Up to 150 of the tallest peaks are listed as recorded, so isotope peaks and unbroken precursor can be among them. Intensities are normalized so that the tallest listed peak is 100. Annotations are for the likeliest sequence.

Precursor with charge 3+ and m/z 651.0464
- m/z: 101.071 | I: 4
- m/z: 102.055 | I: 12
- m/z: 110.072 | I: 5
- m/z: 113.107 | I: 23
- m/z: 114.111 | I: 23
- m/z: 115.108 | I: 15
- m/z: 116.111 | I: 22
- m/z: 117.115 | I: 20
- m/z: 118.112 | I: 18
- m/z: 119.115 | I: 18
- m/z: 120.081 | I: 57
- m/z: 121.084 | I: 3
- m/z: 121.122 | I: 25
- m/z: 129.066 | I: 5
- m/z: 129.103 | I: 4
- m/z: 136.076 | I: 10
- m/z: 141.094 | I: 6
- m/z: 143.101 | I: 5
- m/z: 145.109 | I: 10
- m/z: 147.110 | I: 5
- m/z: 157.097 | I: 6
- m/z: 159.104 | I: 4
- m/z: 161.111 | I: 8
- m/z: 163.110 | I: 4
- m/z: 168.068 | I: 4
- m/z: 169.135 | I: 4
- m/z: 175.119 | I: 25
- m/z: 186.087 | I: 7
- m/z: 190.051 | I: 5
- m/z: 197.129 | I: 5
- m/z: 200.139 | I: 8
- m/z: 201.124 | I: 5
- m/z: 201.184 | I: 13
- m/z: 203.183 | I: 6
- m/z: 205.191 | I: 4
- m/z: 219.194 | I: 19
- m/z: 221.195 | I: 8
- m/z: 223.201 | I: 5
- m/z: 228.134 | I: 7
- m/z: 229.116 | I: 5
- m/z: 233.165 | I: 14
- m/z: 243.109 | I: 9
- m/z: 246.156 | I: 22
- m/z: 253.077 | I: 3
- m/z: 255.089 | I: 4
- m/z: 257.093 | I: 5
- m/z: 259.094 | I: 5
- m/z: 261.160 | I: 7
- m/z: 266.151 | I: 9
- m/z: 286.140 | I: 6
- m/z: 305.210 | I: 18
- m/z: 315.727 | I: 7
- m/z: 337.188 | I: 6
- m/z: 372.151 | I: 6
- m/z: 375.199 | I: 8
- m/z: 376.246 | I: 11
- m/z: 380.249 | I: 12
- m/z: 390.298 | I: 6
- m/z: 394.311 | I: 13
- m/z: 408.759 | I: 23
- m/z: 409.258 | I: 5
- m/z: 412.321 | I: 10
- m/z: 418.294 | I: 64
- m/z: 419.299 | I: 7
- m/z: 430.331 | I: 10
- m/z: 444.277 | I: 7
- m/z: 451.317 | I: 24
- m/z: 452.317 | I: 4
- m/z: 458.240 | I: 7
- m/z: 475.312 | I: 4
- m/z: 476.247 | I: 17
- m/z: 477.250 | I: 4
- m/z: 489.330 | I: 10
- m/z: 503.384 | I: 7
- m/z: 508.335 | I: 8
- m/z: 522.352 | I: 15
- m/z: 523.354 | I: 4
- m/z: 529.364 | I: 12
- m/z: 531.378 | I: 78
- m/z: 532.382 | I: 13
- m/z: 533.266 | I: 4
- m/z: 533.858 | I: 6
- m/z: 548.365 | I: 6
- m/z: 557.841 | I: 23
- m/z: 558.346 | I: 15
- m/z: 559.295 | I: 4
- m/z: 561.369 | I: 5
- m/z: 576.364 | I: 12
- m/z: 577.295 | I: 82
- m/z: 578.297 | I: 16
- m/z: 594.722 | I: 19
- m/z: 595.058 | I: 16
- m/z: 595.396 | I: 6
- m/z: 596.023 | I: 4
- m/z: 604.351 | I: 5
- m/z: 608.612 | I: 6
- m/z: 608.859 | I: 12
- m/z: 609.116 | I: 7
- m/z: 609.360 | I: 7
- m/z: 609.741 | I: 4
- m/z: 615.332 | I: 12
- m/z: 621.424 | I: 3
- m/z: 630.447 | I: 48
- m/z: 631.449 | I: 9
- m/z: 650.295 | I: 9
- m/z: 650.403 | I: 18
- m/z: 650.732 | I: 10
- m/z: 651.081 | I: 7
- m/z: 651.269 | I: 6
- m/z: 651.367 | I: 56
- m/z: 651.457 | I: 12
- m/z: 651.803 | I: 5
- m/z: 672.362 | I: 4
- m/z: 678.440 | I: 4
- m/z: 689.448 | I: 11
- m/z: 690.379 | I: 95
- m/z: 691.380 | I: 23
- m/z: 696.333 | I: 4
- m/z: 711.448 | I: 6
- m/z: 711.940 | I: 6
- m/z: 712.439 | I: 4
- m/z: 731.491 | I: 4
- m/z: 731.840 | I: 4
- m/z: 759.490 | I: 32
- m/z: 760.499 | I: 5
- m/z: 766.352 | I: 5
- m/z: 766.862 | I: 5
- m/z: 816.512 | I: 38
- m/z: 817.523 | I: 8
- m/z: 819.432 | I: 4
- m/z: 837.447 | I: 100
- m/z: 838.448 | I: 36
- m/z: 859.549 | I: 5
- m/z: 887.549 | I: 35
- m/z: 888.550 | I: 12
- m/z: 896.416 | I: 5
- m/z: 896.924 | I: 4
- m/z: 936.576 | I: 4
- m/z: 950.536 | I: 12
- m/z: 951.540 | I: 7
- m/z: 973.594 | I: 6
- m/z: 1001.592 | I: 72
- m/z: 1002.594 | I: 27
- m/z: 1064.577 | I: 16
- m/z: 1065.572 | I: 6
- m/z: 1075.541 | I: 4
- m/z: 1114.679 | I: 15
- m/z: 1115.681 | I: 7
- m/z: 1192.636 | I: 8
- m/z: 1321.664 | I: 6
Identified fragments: 175.119 = y1 | 246.156 = y2 | 375.199 = y3 | 476.247 = y4 | 577.295 = y5 | 690.379 = y6 | 837.447 = y7 | 950.536 = y8 | 1064.577 = y9 | 1192.636 = y11 | 1321.664 = y12 | 418.294 = b1 | 531.378 = b2 | 630.447 = b3 | 759.490 = b4 | 816.512 = b5 | 887.549 = b6 | 1001.592 = b7 | 1114.679 = b8 | 458.240 = y4-H2O | 672.362 = y6-H2O | 819.432 = y7-H2O | 390.298 = a1 | 503.384 = a2 | 973.594 = a7 | 101.071 = int. GA-CO | 129.066 = int. GA | 186.087 = int. AN | 200.139 = int. NL-CO | 201.124 = int. VE-CO | 228.134 = int. NL | 229.116 = int. VE | 233.165 = int. LF-CO | 243.109 = int. GAN | 261.160 = int. LF | 286.140 = int. VEG | 372.151 = int. EGAN | 102.055 = immonium E | 305.210 = whole tag | 113.107 = reporter | 114.111 = reporter | 115.108 = reporter | 116.111 = reporter | 117.115 = reporter | 118.112 = reporter | 119.115 = reporter | 121.122 = reporter | 419.299 = b1 M+1 | 477.250 = y4 M+1 | 532.382 = b2 M+1 | 578.297 = y5 M+1 | 631.449 = b3 M+1 | 691.380 = y6 M+1 | 760.499 = b4 M+1 | 838.448 = y7 M+1 | 888.550 = b6 M+1 | 951.540 = y8 M+1 | 1002.594 = b7 M+1 | 1065.572 = y9 M+1 | 1115.681 = b8 M+1
Candidate peptides: {"[+304.2054]-LIVEGANLFITTEAR": "99%"}
Monoisotopic mass: 1950.1093 Da
Error: +4.1 ppm
Cleavages seen: 14 of 14
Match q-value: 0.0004
Precursor neutral mass: 1950.117 Da
Order not shown by the fragments: none

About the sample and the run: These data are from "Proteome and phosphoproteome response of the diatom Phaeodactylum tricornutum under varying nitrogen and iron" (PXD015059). Source species: Phaeodactylum tricornutum. Sample details: material: cells. Proteins were digested with trypsin. Instrument used: LTQ Orbitrap Velos.